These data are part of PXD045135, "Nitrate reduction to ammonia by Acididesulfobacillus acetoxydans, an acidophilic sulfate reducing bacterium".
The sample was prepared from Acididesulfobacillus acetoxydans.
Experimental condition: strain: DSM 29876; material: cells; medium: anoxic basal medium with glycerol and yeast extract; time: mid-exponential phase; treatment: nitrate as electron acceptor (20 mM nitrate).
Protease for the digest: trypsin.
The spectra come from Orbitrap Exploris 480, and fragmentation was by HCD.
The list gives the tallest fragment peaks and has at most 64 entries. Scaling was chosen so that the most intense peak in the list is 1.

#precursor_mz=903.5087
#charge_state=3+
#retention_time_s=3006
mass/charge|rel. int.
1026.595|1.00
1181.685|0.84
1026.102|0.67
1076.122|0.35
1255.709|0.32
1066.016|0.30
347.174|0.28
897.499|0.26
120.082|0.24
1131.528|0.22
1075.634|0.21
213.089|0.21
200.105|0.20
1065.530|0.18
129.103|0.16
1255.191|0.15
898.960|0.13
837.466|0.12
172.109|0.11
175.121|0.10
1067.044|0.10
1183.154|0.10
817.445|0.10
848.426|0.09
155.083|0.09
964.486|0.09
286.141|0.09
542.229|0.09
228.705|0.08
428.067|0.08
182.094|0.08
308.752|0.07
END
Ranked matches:
- QAFPDVPLMLLRLPGISQVEETVR (60%)
Observed mass: 2707.504 Da
Peak labels: imm F at 120.082; internal-PG at 155.083; a(2) at 172.109; y(1) at 175.121; b(2)-H2O at 182.094; b(2) at 200.105; internal-PD at 213.089; b(3) at 347.174; b(5)-NH3 at 542.229; precursor-H2O(3+) at 897.499; y(18)(2+) at 1026.102; y(18)(2+) iso1 at 1026.595; y(19)(2+) at 1075.634; y(21)(2+) at 1181.685